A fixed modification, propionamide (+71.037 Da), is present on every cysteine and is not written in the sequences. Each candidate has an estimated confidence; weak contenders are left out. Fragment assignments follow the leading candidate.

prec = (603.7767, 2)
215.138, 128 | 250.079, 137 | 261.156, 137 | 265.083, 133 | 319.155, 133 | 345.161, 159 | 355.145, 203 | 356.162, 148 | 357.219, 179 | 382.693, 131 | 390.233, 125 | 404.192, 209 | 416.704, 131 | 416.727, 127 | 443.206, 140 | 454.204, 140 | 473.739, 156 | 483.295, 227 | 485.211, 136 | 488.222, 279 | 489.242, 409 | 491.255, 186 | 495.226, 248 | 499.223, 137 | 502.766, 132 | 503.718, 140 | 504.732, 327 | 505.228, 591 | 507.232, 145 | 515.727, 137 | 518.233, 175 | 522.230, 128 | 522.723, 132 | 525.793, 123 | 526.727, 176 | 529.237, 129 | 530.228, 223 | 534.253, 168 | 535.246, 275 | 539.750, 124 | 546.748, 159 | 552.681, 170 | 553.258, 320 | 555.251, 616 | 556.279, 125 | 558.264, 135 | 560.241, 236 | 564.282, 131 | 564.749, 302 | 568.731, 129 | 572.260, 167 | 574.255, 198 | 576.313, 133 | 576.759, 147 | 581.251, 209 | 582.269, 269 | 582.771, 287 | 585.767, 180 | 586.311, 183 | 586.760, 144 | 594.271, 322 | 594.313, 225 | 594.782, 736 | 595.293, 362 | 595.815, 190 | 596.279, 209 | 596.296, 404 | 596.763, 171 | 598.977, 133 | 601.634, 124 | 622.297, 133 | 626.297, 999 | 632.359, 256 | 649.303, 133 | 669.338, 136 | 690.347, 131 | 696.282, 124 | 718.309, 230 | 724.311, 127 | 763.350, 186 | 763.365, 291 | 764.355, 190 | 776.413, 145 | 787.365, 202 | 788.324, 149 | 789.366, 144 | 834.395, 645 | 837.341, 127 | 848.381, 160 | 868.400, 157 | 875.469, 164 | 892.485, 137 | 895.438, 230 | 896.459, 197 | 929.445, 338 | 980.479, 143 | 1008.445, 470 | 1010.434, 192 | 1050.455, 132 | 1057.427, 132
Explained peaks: {"y4": 489.242, "y5 +H": 626.297, "y6 +H": 763.365, "y7 +A": 834.395, "y8 +C": 1008.445, "y8^2": 504.732, "y9^2 +T": 555.251, "b5": 581.251, "b6 +H": 718.309, "b3-H2O": 355.145, "a3": 345.161, "a5": 553.258}
Proposed peptides:
- PTCAHHGQER - 99%
Formula: C48H75N19O16S
Theoretical neutral mass: 1205.5360 Da
Precursor mass error: +2.4 ppm
Explained intensity: 23%
Backbone bonds with an ion: 6 of 9
Species: Homo sapiens
Precursor neutral mass: 1205.539 Da
Order not shown by the fragments: G7-R10

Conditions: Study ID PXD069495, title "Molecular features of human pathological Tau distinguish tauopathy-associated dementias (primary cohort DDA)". The biological material was derived from Homo sapiens. Sample conditions: material: cerebral cortex; clinical group: chronic traumatic encephalopathy; extract: sarkosyl-insoluble fraction. Digest: trypsin. Instrument: timsTOF Pro.